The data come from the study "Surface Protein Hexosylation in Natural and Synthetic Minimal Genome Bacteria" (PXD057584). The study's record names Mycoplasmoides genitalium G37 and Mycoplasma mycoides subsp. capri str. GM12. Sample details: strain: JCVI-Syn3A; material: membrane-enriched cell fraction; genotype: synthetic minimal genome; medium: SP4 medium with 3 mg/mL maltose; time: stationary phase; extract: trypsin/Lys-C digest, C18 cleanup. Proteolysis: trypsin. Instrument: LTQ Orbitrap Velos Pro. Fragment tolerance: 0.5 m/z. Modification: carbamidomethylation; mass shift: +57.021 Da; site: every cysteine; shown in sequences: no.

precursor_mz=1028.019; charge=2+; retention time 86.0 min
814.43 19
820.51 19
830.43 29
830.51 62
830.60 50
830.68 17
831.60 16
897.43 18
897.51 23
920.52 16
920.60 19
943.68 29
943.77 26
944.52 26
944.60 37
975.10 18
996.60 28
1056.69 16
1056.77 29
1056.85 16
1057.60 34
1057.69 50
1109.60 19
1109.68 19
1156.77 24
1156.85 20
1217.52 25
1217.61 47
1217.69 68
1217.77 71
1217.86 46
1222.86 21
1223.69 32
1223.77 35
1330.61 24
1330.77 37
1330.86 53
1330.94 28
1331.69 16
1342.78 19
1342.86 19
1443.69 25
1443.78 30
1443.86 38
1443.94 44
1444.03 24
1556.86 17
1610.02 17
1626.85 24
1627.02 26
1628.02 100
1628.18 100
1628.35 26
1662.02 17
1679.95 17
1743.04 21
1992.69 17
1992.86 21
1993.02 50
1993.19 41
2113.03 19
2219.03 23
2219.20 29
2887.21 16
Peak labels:
820.51,b_8-H2O
1217.77,y_10
1330.86,y_11
1443.94,y_12
1556.86,y_13
Possible identities:
#1 TPGQDIILGNYYLTTEEK	low
Neutral mass: 2054.023 Da